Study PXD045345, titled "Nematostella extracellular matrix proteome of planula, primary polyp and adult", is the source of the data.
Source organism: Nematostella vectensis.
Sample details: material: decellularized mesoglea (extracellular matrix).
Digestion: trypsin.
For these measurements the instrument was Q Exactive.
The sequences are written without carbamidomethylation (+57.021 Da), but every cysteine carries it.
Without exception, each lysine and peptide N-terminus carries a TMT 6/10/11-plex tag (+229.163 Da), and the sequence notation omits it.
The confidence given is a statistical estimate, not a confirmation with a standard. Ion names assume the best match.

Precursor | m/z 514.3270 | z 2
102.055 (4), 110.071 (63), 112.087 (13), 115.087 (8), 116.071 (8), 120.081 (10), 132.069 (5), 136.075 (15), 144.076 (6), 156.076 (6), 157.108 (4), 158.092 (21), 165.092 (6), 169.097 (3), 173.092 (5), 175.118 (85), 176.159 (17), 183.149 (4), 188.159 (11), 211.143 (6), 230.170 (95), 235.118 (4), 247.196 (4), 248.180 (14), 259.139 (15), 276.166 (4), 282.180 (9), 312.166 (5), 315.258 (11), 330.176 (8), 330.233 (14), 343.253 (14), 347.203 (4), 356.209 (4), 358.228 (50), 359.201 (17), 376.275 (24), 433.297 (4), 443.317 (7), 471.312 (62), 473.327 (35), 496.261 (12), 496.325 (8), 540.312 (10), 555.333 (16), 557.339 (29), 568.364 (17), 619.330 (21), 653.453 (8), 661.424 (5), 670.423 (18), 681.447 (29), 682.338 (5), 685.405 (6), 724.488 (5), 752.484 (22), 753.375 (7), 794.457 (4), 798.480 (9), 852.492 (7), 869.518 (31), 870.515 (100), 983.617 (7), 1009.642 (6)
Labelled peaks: 175.12: y1, 276.17: y2, 347.20: y3, 557.34: y5, 670.42: y6, 358.23: b1, 471.31: b2, 568.36: b3, 681.45: b4, 752.48: b5, 157.11: y1-H2O, 158.09: y1-NH3, 259.14: y2-NH3, 330.18: y3-NH3, 540.31: y5-NH3, 330.23: a1, 443.32: a2, 653.45: a4, 724.49: a5, 282.18: int(PLA), 112.09: immonium R-NH3, 230.17: cleaved tag
Sequences that fit:
#1 QLPLATR: firm
Modified residues: only the fixed ones | Error: +0.6 ppm | Neutral mass: 1026.639 Da | Stretches of unproven order: none